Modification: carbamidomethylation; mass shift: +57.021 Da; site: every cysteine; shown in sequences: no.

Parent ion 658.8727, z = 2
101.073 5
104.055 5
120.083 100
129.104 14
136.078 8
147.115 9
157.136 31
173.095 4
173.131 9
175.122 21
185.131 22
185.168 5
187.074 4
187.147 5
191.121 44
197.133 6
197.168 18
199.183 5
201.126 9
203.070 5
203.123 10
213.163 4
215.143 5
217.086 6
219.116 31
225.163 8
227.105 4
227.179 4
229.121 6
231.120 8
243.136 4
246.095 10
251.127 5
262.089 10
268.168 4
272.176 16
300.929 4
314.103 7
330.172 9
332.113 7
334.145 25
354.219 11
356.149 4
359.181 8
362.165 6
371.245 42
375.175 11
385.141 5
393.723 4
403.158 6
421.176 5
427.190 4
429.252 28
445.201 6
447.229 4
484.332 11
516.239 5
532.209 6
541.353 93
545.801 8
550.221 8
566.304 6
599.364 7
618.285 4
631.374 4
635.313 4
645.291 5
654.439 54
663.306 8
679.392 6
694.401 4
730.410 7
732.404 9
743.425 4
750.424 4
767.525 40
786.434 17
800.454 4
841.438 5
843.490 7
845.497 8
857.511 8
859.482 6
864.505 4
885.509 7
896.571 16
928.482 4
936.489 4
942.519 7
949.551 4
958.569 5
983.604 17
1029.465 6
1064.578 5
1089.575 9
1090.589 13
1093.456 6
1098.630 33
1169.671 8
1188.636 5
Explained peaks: 120.083: imm F | 175.122: y1 | 187.074: int(AD) | 191.121: a2 | 197.133: int(PV) | 199.183: int(LI-28) | 203.070: int(DS) | 215.143: int(EL-28) | 217.086: int(SE) | 219.116: b2 | 227.179: int(LI) | 243.136: int(EL) | 268.168: int(GLP) | 314.103: int(DSE-18) | 330.172: int(SEL) | 332.113: int(DSE) | 334.145: b3 | 354.219: y3-17 | 371.245: y3 | 421.176: b4 | 445.201: int(DSEL) | 484.332: y4 | 532.209: b5-18 | 541.353: y5 | 550.221: b5 | 635.313: a6 | 645.291: b6-18 | 654.439: y6 | 663.306: b6 | 767.525: y7 | 896.571: y8 | 928.482: b9-18 | 983.604: y9 | 1098.630: y10 | 1169.671: y11
Proposed sequence: FADSELIGLPVR
Estimated probability: 99%
Elemental formula: C60H97N15O18 | Theoretical neutral mass: 1315.7136 Da | Explained intensity: 57% | Bonds covered: 10 of 11 | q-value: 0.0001 | Measured neutral mass: 1315.731 Da

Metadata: Conditions of this sample: material: bacterial cells; medium: meat simulation medium; time: exponential growth phase. Proteins were digested with trypsin. Run on Q Exactive HF-X, fragmented with HCD.